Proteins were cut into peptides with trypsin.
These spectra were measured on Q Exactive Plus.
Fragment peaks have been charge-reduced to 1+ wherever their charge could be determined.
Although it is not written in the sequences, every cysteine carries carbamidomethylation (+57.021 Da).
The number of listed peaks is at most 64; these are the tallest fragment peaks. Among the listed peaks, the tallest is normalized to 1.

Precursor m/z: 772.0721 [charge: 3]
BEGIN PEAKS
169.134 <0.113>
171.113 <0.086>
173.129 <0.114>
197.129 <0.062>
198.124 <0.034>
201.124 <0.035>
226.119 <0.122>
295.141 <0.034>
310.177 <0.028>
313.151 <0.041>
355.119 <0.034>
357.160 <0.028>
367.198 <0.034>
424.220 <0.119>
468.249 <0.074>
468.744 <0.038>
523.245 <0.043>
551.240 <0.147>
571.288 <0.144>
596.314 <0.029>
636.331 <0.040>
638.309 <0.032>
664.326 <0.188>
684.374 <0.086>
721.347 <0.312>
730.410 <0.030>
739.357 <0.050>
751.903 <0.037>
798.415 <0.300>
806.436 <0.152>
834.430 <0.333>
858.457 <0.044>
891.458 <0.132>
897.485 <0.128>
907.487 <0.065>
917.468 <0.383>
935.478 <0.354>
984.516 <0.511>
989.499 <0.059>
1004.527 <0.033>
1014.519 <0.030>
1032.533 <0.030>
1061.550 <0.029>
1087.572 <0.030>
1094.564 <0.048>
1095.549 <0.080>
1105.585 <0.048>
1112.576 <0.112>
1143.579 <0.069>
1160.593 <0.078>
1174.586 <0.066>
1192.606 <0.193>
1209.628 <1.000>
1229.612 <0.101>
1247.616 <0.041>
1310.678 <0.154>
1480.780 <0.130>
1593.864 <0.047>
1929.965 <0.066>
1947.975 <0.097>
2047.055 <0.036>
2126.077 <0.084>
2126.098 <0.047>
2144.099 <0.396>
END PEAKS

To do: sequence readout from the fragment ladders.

The precursor appears at m/z 772.0721 with charge 3+; its neutral mass is 2313.194 Da.

y ladder, read from the C-terminal end, beginning with water plus a proton (19.018):
y2 310.177: +291.159 = possibly K + Y (order not shown)
y3 367.198: +57.021 = G
y4 424.220: +57.022 = G
y5 571.288: +147.068 = F
y6 684.374: +113.086 = L/I
y7 798.415: +114.041 = N
y8 897.485: +99.070 = V
y9 984.516: +87.031 = S
y10 1112.576: +128.060 = Q
y11 1209.628: +97.052 = P
y12 1310.678: +101.050 = T
y14 1480.780: +170.102 = possibly A + V, or G + L/I (order not shown)
y15 1593.864: +113.084 = L/I
y(n) 2047.055: +453.191 = a stretch of undetermined residues
y(n) 2144.099: +97.044 = P
Last y -> MH+ (whole peptide): 170.10 = possibly A + V, or G + L/I (order not shown)

b series, N-terminal end first, starting from the mass of a proton (1.007):
b2 171.113: +170.106 = possibly A + V, or G + L/I (order not shown)
b(n) 721.347: +550.234 = a stretch of undetermined residues
b(n) 834.430: +113.083 = L/I
b(n) 891.458: +57.028 = G
b(n) 1004.527: +113.069 = L/I
b(n) 1105.585: +101.058 = T

Reading, N- to C-terminus: [170.106 Da]P[453.191 Da]LGLTPQSVNLFGG[291.159 Da] (unresolved stretches are given as masses). Read L as L or I.

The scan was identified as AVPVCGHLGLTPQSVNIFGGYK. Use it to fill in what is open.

170.106: AV, 170.106 by calculation
453.191: VC(cam)GH, 453.179 by calculation
291.159: YK, 291.158 by calculation
Total: 2313.194 Da calculated, 2313.194 Da from the precursor.

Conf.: near certain
Ions assigned: y2 (310.177), y3 (367.198), y4 (424.220), y5 (571.288), y6 (684.374), y7 (798.415), y8 (897.485), y9 (984.516), y10 (1112.576), y11 (1209.628), y12 (1310.678), y14 (1480.780), y15 (1593.864), y19 (2047.055), y20 (2144.099), b2 (171.113), b7 (721.347), b8 (834.430), b9 (891.458), b10 (1004.527), b11 (1105.585), y10-H2O (1094.564), y10-NH3 (1095.549), y11-NH3 (1192.606), y11-H2O++ (596.314), y20-H2O (2126.077), b11-H2O (1087.572), a8 (806.436), internal VP-CO (169.134), internal VP (197.129), internal PQ-CO (198.124), internal PQ (226.119), internal PQS-H2O (295.141), internal PQS (313.151), internal CGH (355.119), internal PVC (357.160), internal PVCGH (551.240), internal PVCGHL (664.326)